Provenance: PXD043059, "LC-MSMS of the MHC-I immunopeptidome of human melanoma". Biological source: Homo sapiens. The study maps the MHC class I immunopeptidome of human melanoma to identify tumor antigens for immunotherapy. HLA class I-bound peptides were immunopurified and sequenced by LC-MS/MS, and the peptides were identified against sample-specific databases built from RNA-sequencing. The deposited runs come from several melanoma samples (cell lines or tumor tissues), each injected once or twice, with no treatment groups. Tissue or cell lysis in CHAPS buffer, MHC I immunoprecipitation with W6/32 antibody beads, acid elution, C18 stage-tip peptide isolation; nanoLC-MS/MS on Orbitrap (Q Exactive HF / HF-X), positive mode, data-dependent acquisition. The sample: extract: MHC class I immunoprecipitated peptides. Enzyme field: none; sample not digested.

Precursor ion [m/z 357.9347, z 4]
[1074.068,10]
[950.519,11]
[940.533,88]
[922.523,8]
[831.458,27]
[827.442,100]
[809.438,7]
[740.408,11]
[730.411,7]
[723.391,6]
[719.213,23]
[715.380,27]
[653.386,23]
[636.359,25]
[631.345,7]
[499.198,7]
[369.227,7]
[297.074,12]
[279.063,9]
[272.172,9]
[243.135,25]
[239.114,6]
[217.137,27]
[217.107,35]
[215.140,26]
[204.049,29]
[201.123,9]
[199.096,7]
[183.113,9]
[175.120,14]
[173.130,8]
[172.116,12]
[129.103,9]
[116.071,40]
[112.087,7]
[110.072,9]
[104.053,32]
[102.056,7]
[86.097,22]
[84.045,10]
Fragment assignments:
y1 +R	175.120
y4 +YHR	631.345
y5 +V	730.411
y6 +T	831.458
b2 +HT	239.114
b4 +ME	499.198
Imm-E-18	84.045
Imm-E	102.056
Imm-M	104.053
Imm-H	110.072
Imm-R-17	112.087
Peptide: HTMEVTVYHRR (fairly high)
Mods: none
Monoisotopic mass: 1427.7092 Da
Precursor error: +0.3 ppm
Matched intensity: 17%
Backbone bonds with an ion: 6 of 10
Source protein: Melanocyte protein PMEL (PMEL, P40967)
Protein positions: 182-192